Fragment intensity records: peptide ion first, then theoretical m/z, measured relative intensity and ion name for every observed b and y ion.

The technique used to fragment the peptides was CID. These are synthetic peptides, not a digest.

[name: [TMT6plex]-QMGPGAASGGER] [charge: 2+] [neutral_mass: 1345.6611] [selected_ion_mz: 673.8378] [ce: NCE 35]
288.6404 [0.01] (y6++)
304.1616 [0.01] (y2)
358.2288 [0.78] (b1)
361.1830 [0.04] (y3)
401.1961 [0.11] (y9++)
418.2045 [0.06] (y4)
429.7068 [0.02] (y10++)
489.2693 [0.54] (b2)
495.2271 [0.01] (y11++)
505.2365 [0.11] (y5)
546.2907 [0.53] (b3)
576.2736 [0.16] (y6)
643.3435 [0.16] (b4)
647.3107 [0.15] (y7)
700.3650 [0.18] (b5)
704.3322 [0.08] (y8)
771.4021 [0.39] (b6)
801.3849 [0.53] (y9)
842.4392 [0.45] (b7)
858.4064 [0.95] (y10)
929.4712 [0.22] (b8)
986.4927 [0.11] (b9)
989.4469 [1.00] (y11)
1043.5142 [0.10] (b10)
1172.5568 [0.37] (b11)

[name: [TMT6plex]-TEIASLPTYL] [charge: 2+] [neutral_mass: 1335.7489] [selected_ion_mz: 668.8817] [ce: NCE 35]
295.1652 [0.04] (y2)
493.2657 [0.84] (y4)
573.3445 [0.01] (b3)
606.3497 [0.06] (y5)
644.3817 [0.07] (b4)
693.3818 [0.04] (y6)
731.4137 [0.06] (b5)
764.4189 [0.01] (y7)
844.4977 [1.00] (b6)
1042.5981 [0.07] (b8)

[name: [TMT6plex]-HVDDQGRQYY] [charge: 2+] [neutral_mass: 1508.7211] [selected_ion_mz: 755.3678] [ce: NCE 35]
345.1445 [0.02] (y2)
367.2291 [0.13] (b1)
465.2092 [0.02] (y7++)
466.2975 [0.08] (b2)
519.2699 [0.13] (b7++)
572.2569 [0.03] (y9++)
581.3245 [0.54] (b3)
583.2992 [0.10] (b8++)
629.3042 [0.04] (y4)
664.8309 [0.36] (b9++)
686.3256 [0.06] (y5)
696.3514 [1.00] (b4)
814.3842 [0.86] (y6)
824.4100 [0.04] (b5)
881.4315 [0.02] (b6)
929.4112 [0.50] (y7)
1037.5326 [0.02] (b7)
1044.4381 [0.12] (y8)
1143.5065 [0.15] (y9)

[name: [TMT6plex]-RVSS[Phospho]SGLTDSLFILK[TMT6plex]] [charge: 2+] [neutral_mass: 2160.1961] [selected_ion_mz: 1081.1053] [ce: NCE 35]
376.2757 [0.29] (y1)
386.2713 [0.06] (b1)
485.3397 [0.04] (b2)
489.3598 [0.13] (y2)
532.8313 [0.02] (y7++)
549.2813 [0.08] (b8++)
572.3718 [0.07] (b3)
583.3552 [0.02] (y8++)
602.4438 [0.10] (y3)
606.7948 [0.02] (b9++)
650.3108 [0.02] (b10++)
668.4079 [0.03] (y10++)
711.9239 [0.02] (y11++)
739.3701 [0.03] (b4)
749.5123 [0.12] (y4)
780.3870 [0.05] (b12++)
795.4231 [0.06] (y12++)
826.4022 [0.08] (b5)
836.9291 [0.06] (b13++)
838.9391 [0.06] (y13++)
862.5963 [0.12] (y5)
883.4236 [0.10] (b6)
888.4733 [0.06] (y14++)
893.4711 [0.19] (b14++)
949.6284 [1.00] (y6)
996.5077 [0.31] (b7)
1064.6553 [0.23] (y7)
1097.5553 [0.03] (b8)
1165.7030 [0.11] (y8)
1212.5823 [0.41] (b9)
1278.7871 [0.05] (y9)
1299.6144 [0.02] (b10)
1335.8085 [0.09] (y10)
1412.6984 [0.03] (b11)
1422.8406 [0.23] (y11)
1559.7668 [0.04] (b12)
1589.8389 [0.04] (y12)
1672.8508 [0.07] (b13)
1676.8710 [0.01] (y13)
1775.9393 [0.02] (y14)
1785.9349 [0.08] (b14)

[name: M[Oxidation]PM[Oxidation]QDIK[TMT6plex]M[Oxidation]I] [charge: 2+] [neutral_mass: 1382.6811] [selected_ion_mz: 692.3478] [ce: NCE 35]
279.1373 [0.12] (y2)
392.1308 [0.06] (b3)
520.1894 [0.19] (b4)
553.2828 [0.25] (b7++)
570.3037 [1.00] (y7++)
618.8301 [0.44] (y8++)
626.8005 [0.75] (b8++)
635.2164 [0.56] (b5)
636.3952 [0.81] (y3)
748.3004 [0.12] (b6)
749.4792 [0.38] (y4)
864.5062 [0.25] (y5)
992.5648 [0.31] (y6)
1139.6002 [0.06] (y7)

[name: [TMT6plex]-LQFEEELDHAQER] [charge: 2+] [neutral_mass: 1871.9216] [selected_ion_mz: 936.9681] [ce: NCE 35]
343.2543 [0.06] (b1)
432.2201 [0.02] (y3)
471.3128 [0.09] (b2)
503.2572 [0.04] (y4)
618.3813 [0.05] (b3)
640.3162 [1.00] (y5)
685.8431 [0.05] (b9++)
721.3617 [0.04] (b10++)
747.4238 [0.12] (b4)
755.3431 [0.05] (y6)
785.3910 [0.05] (b11++)
849.9122 [0.07] (b12++)
868.4272 [0.08] (y7)
876.4664 [0.11] (b5)
997.4697 [0.07] (y8)
1005.5090 [0.15] (b6)
1118.5931 [0.07] (b7)
1126.5123 [0.08] (y9)
1233.6200 [0.90] (b8)
1255.5549 [0.05] (y10)
1370.6790 [0.03] (b9)
1402.6233 [0.08] (y11)
1441.7161 [0.02] (b10)
1530.6819 [0.05] (y12)
1569.7747 [0.01] (b11)
1698.8173 [0.05] (b12)

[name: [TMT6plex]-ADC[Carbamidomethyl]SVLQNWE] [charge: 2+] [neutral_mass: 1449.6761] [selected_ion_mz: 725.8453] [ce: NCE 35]
301.2073 [0.12] (b1)
334.1397 [0.21] (y2)
448.1827 [0.29] (y3)
576.2649 [0.38] (b3)
663.2969 [0.08] (b4)
689.3253 [0.63] (y5)
762.3654 [1.00] (b5)
875.4258 [0.79] (y7)
1003.5080 [0.83] (b7)
1117.5509 [0.63] (b8)

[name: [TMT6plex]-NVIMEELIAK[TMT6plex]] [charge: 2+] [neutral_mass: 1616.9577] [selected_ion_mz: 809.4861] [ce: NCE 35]
344.2131 [0.49] (b1)
376.2757 [0.48] (y1)
443.2816 [0.75] (b2)
447.3128 [0.80] (y2)
556.3656 [0.70] (b3)
560.3969 [0.47] (y3)
637.8832 [0.02] (y9++)
673.4810 [0.53] (y4)
687.4061 [0.49] (b4)
802.5236 [0.15] (y5)
816.4487 [0.28] (b5)
931.5662 [0.45] (y6)
945.4913 [0.68] (b6)
1058.5753 [0.81] (b7)
1062.6067 [1.00] (y7)
1171.6594 [0.58] (b8)
1175.6907 [0.75] (y8)
1242.6965 [0.34] (b9)
1274.7592 [0.21] (y9)

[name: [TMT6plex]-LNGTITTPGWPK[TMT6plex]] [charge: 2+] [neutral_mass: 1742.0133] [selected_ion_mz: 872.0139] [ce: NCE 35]
343.2543 [0.06] (b1)
376.2757 [0.16] (y1)
457.2972 [0.08] (b2)
473.3285 [1.00] (y2)
514.3187 [0.03] (b3)
615.3663 [0.20] (b4)
659.4078 [0.10] (y3)
700.8904 [0.10] (y11++)
716.4293 [0.06] (y4)
728.4504 [0.31] (b5)
813.4821 [0.88] (y5)
829.4981 [0.30] (b6)
914.5297 [0.11] (y6)
930.5458 [0.54] (b7)
1015.5774 [0.21] (y7)
1084.6200 [0.09] (b9)
1128.6615 [0.07] (y8)
1229.7091 [0.04] (y9)
1270.6993 [0.32] (b10)
1286.7306 [0.05] (y10)
1367.7521 [0.08] (b11)
1400.7736 [0.07] (y11)